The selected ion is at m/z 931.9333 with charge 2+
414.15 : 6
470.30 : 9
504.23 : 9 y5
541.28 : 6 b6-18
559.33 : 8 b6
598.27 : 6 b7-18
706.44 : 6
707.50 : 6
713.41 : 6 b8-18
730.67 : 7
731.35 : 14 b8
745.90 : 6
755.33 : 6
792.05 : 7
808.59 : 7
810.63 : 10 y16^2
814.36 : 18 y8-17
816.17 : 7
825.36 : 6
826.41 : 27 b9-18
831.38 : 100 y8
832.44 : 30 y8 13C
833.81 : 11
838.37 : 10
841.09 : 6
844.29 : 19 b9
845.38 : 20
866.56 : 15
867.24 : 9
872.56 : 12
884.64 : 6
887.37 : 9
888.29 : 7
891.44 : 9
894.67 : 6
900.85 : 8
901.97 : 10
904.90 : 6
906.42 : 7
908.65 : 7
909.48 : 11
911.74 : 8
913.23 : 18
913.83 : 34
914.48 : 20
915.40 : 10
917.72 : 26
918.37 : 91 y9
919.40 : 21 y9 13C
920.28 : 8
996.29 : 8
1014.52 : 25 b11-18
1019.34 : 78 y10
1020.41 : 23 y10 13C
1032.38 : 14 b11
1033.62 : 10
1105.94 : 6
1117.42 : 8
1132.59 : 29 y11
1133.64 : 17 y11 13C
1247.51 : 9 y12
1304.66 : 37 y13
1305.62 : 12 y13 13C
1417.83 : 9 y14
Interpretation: ATASDLGDITSPETNDAGK (confident, 99%)
PTMs: none
Molecular formula: C75H123N21O34
Mass error: -1.1 ppm
Cleavages seen: 9 of 18
Precursor neutral mass: 1861.852 Da

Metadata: The protease used was trypsin. Spectra were recorded on LTQ Orbitrap Velos using CID fragmentation. Fragment masses are of low resolution, good to about 0.5 m/z.